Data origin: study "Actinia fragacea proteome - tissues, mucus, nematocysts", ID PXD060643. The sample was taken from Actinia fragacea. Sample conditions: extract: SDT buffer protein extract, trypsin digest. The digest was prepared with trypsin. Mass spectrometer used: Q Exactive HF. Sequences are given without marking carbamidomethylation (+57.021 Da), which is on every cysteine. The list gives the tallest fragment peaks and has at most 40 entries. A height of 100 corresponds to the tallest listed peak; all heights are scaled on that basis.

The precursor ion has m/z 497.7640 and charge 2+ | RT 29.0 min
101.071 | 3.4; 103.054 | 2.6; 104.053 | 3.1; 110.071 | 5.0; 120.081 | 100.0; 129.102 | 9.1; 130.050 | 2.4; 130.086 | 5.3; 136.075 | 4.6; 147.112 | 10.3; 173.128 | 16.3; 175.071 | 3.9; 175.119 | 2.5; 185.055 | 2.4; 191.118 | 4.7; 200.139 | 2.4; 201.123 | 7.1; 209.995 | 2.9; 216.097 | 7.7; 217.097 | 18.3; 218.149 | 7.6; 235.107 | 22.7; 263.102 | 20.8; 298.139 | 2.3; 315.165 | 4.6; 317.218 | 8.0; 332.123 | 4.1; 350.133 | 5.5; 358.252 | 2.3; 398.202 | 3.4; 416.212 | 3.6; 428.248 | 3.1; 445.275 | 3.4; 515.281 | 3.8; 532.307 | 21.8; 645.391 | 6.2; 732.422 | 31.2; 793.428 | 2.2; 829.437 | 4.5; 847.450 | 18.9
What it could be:
1. FDSLSQVAK - confident, 99%
Modifications: none
Calculated mass: 993.5131 Da
Mass error: +0.3 ppm
Share of listed intensity explained: 80%
Backbone bonds with an ion: 8 of 8
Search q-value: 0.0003
From protein: Uncharacterized protein LOC116290550 (LOC116290550, A0A6P8HLB7)
Position in protein: 85-93
Peak labels: 101.071 = Q immonium; 120.081 = F immonium; 129.102 = y1-H2O; 130.086 = y1-NH3; 147.112 = y1; 200.139 = y2-H2O; 201.123 = y2-NH3; 216.097 = internal-SQ; 218.149 = y2; 235.107 = a2; 263.102 = b2; 315.165 = internal-SQV; 317.218 = y3; 332.123 = b3-H2O; 350.133 = b3; 416.212 = internal-SLSQ; 428.248 = y4-NH3; 445.275 = y4; 515.281 = y5-NH3; 532.307 = y5; 645.391 = y6; 732.422 = y7; 829.437 = y8-H2O; 847.450 = y8